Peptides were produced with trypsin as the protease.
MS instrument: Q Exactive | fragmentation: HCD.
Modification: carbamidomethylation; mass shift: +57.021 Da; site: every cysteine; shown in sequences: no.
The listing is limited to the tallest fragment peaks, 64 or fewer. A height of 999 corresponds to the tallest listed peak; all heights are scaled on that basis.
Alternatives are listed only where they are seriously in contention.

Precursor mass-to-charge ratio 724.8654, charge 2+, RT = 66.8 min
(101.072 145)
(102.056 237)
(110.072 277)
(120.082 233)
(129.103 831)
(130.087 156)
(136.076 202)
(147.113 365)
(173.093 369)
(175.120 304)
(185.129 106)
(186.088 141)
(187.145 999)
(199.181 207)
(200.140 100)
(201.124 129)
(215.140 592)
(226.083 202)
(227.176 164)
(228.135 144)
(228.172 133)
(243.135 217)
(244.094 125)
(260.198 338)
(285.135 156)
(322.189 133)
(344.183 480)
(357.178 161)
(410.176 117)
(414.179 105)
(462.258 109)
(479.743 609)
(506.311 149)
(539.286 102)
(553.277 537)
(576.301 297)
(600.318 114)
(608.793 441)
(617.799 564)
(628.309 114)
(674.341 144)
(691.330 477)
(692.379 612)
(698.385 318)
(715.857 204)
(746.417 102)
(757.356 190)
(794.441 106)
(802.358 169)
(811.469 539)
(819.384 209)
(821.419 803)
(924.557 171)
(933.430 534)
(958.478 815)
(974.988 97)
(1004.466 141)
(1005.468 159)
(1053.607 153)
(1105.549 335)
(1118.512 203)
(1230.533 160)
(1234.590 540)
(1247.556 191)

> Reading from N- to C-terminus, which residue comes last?
Arginine (R)

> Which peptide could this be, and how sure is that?
1. TIEFHEGELAFR: 99%

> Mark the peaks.
y1 = 175.120, y2 = 322.189, y4 = 506.311, y6 = 692.379, y7 = 821.419, y8 = 958.478, y8(2+) = 479.743, y9 = 1105.549, y9(2+) = 553.277, y10 = 1234.590, y10(2+) = 617.799, y11(2+) = 674.341, b2 = 215.140, b3 = 344.183, b5 = 628.309, b6 = 757.356, y10-H2O(2+) = 608.793, a2 = 187.145, a5 = 600.318, p-H2O(2+) = 715.857, int(LA) = 185.129, int(IE) = 243.135, int(FH) = 285.135, int(EFH) = 414.179, imm. E = 102.056, imm. H = 110.072, imm. F = 120.082

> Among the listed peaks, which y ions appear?
y1, y2, y4, y6, y7, y8, y9, y10 and y11.

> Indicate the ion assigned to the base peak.
The ion at m/z 187.145 is a2, corresponding to the first 2 residues (TI), charge 1+, minus CO.

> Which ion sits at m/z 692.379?
Peak at m/z 692.379, assigned y6: the last 6 residues (GELAFR), charge 1+.

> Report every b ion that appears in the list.
b2, b3, b5 and b6.